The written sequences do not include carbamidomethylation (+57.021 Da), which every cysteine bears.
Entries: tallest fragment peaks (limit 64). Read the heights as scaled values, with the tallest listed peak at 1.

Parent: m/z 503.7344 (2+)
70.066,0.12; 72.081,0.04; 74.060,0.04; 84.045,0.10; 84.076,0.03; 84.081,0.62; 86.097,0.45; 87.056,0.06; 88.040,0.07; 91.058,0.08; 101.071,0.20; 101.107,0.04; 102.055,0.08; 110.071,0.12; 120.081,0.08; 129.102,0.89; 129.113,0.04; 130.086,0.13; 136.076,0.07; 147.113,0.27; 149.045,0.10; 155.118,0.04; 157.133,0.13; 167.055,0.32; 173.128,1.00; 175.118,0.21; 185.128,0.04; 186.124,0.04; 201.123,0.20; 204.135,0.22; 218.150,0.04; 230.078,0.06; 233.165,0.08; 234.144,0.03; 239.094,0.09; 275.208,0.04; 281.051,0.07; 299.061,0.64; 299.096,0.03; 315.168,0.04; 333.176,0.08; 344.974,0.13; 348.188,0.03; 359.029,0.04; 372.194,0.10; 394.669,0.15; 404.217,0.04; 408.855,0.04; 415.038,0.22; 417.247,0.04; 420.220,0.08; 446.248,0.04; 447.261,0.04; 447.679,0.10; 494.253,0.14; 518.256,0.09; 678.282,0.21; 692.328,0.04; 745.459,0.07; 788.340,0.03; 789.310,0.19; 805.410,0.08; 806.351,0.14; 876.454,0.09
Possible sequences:
  SLQCNAEGK (confidence 99%)
Chemical formula: C39H67N13O16S; Calculated mass: 1005.4549 Da; Protein match: Laminin subunit gamma-1 (A0A7M7G9M7); Species: Nasonia vitripennis; Neutral mass: 1005.454 Da; Order taken from the database: S1-L2
Ion assignments: 173.128 a2, 129.102 y1-H2O, 84.081 imm K-NH3, 86.097 imm L/I, 147.113 y1, 204.135 y2, 678.282 y6, 101.071 imm Q, 201.123 b2, 394.669 y7-H2O++, 806.351 y7, 130.086 y1-NH3, 84.045 imm E-H2O, 518.256 y5, 333.176 y3, 102.055 imm E, 87.056 imm N, 101.107 imm K, 186.124 y2-H2O, 404.217 y4, 315.168 y3-H2O, 788.340 y7-H2O

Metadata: Sampled organism(s): Nasonia vitripennis. Proteins were proteolysed with trypsin. The instrument was Q Exactive HF.